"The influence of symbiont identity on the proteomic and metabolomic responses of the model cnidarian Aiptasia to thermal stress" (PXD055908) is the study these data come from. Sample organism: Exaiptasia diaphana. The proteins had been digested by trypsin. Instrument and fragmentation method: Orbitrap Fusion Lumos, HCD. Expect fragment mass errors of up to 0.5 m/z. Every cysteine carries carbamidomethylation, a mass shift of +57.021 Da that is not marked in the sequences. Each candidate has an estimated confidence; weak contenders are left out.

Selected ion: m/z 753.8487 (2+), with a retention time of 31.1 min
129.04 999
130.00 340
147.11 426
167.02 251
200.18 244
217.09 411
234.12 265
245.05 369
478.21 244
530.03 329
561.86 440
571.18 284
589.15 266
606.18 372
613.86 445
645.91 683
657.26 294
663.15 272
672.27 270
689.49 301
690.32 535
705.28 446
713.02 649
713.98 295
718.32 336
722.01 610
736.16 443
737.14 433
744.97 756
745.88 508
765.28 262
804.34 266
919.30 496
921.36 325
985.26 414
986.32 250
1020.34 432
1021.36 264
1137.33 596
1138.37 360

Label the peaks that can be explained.
147.11	y(1)
234.12	y(2)
672.27	y(5)
985.26	y(8)
561.86	y(9)++
645.91	y(11)++
689.49	y(12)++
217.09	b(2)
736.16	b(7)
129.04	y(1)-H2O
744.97	parent-H2O++
986.32	y(8) isotope

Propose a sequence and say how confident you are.
ESPAHDVVM[Oxidation]QYSK, probability 99%

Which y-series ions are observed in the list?
y1, y2, y5, y8, y9, y11 and y12.

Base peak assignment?
Peak at m/z 129.04, assigned y(1)-H2O: the last residue (K), charge 1+ after loss of water.

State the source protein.
40S ribosomal protein S12 (A0A913WST4), residues 123 to 135.